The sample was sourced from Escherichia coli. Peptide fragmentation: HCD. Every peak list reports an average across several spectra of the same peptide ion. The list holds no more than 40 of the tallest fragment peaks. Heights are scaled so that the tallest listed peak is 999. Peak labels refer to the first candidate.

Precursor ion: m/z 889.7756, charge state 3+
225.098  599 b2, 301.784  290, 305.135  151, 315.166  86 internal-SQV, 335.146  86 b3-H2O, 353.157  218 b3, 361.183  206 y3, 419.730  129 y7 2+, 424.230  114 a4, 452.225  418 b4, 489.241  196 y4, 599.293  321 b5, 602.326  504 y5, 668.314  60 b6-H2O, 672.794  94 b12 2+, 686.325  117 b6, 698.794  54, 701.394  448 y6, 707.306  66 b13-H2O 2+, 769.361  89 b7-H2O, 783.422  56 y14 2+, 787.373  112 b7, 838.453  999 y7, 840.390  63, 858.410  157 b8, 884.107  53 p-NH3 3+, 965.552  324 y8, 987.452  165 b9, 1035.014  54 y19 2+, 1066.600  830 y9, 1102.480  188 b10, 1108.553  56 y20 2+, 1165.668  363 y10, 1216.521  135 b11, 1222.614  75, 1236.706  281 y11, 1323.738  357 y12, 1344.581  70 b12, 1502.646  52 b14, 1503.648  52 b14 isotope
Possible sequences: {"HSQVFSTAEDNQSAVTI[Methyl]HVLQGER": "almost certain"}
PTMs: methylation on I17
Calculated monoisotopic mass: 2666.3049 Da
Explained intensity: 93%
Bonds covered: 20 of 23
Protein: Chaperone protein DnaK (dnaK, P0A6Y8)
Protein's organism: Escherichia coli
Residues the ladder does not order: H1-S2, G22-R24